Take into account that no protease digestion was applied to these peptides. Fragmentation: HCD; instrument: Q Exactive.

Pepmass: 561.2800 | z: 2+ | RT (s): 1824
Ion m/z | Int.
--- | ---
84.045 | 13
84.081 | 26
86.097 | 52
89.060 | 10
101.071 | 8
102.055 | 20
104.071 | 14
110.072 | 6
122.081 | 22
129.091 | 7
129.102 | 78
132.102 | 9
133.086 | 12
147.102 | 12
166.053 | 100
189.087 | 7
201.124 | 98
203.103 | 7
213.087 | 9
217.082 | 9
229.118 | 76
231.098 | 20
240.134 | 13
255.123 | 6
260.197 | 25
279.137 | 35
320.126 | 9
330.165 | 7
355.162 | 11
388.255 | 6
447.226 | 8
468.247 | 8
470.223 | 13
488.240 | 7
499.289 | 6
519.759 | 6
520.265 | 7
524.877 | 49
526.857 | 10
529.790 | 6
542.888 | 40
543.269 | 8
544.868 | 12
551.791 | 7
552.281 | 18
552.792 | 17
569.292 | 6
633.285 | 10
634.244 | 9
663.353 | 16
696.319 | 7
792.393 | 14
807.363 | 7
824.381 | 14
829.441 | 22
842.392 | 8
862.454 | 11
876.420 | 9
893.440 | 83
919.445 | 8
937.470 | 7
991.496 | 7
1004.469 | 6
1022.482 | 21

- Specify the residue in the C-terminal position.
  Leucine or isoleucine (L/I)

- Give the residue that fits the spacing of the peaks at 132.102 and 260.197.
  Taking the difference yields 128.095, in agreement with lysine (K), residue mass 128.095.

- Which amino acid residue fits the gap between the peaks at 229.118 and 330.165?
  Measured gap 101.047 versus residue mass 101.048: a match to threonine (T).

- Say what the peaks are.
  132.102 y(1), 260.197 y(2), 388.255 y(3), 663.353 y(5), 792.393 y(6), 893.440 y(7), 447.226 y(7)^2, 1022.482 y(8), 229.118 b(2), 330.165 b(3), 499.289 y(4)-NH3, 829.441 y(7)-CH4SO, 876.420 y(7)-NH3, 1004.469 y(8)-H2O, 201.124 a(2), 84.045 imm(E-H2O), 84.081 imm(K-NH3), 86.097 imm(L/I), 101.071 imm(Q), 102.055 imm(E)

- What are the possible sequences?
  VETEM[Oxidation]QQKL - 0.99